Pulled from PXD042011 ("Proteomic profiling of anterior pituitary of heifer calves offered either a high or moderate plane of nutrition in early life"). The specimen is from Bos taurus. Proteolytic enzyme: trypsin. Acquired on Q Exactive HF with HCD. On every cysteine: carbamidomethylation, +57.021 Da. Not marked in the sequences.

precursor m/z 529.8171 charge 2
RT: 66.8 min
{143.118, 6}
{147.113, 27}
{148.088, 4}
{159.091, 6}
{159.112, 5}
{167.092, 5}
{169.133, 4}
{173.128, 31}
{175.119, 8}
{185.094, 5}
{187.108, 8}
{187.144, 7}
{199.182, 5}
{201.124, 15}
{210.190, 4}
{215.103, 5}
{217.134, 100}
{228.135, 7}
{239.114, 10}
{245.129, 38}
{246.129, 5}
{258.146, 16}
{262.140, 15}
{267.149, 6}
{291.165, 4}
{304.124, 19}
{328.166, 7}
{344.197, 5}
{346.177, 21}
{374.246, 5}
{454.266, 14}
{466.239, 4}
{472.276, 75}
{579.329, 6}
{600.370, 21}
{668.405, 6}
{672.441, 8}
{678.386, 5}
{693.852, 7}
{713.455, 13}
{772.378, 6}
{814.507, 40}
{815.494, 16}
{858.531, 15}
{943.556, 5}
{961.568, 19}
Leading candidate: PFTIKPLDK
Est. probability: 99%
Modifications: none
Formula: C51H83N11O13
Monoisotopic mass: 1057.6172 Da
Error: +2.3 ppm
Source protein: Transketolase (TKT, Q6B855)
Organism: Bos taurus
Precursor neutral mass: 1057.620 Da
Termini: one end was not made by the enzyme
Fragment annotation: 147.113 [y1+], 217.134 [a2+], 245.129 [b2+], 262.140 [y2+], 328.166 [b3-H2O+], 346.177 [b3+], 454.266 [y4-H2O+], 472.276 [y4+], 600.370 [y5+], 713.455 [y6+], 814.507 [y7+], 943.556 [y8-H2O+], 961.568 [y8+]